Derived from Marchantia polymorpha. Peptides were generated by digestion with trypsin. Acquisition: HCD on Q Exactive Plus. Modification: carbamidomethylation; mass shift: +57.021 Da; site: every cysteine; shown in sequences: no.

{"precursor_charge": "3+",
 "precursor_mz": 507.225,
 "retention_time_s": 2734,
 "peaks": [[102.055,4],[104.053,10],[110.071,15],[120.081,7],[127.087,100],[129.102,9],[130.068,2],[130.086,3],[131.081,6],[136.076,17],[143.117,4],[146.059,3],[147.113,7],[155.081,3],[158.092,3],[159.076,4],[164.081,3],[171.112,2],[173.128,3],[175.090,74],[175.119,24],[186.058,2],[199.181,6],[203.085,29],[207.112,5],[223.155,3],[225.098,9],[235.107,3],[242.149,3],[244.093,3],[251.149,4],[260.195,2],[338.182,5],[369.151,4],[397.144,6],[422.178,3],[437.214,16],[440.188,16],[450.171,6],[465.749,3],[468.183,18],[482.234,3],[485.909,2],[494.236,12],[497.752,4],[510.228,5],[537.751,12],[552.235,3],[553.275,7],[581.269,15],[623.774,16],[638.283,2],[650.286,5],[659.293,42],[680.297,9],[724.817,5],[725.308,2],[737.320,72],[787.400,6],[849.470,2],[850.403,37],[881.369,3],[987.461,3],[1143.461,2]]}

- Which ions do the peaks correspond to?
  175.119 = y1+; 437.214 = y3+; 552.235 = y4+; 680.297 = y6+; 737.320 = y7+; 850.403 = y8+; 987.461 = y9+; 494.236 = y9++; 537.751 = y10++; 623.774 = y12++; 659.293 = y13++; 724.817 = y14++; 203.085 = b2+; 158.092 = y1-NH3+; 650.286 = y13-H2O++; 440.188 = b10-H2O++; 175.090 = a2+; 143.117 = int LG-CO; 171.112 = int LG; 223.155 = int HL-CO; 225.098 = int SH; 244.093 = int AGD; 251.149 = int HL; 338.182 = int SHL; 397.144 = int GDSH; 104.053 = imm M; 110.071 = imm H; 120.081 = imm F

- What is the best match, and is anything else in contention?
  AMAGDSHLGGADFDR
Est. probability: 0.99
Close rivals: n/a

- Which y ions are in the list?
  y1, y3, y4, y6, y7, y8, y9, y10, y12, y13 and y14.

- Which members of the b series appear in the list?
  b2.